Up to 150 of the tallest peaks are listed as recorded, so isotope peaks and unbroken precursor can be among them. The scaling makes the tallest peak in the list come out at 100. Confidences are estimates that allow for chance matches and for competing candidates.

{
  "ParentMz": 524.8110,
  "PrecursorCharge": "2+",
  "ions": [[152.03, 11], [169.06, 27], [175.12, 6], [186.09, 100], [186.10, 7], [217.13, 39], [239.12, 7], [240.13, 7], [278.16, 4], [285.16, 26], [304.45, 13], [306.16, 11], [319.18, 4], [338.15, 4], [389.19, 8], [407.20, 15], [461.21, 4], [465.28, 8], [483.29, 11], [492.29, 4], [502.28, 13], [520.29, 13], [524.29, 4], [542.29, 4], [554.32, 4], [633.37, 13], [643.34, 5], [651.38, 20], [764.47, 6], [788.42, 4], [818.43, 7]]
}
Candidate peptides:
- GQVLPAHTLL (very high)
Modifications: none | Monoisotopic mass: 1047.6077 Da | Mass error: -0.2 ppm | Source protein: Acetyl-CoA carboxylase 1 (ACACA, Q13085) | Taxon: Homo sapiens | Observed mass: 1047.607 Da | Termini: one end was not made by the enzyme | Order not shown by the fragments: G1-Q2, P5-A6, H7-L10
Assigned peaks:
* 186.09 = b2
* 169.06 = b2-17
* 285.16 = b3
* 651.38 = y6
* 407.20 = int PAHT
* 520.29 = int PAHTL
* 633.37 = y6-18
* 483.29 = y4
* 306.16 = int PAH
* 465.28 = y4-18
* 239.12 = int HT
* 764.47 = y7

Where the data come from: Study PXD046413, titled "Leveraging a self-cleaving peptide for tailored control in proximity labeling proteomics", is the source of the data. The sample is from Homo sapiens. Conditions of this sample: material: cells; extract: streptavidin pull-down of biotinylated proteins. The digest was prepared with trypsin. Instrument used: Q Exactive HF. Multiply charged fragments may be listed at their singly charged m/z, since the data were charge-deconvoluted.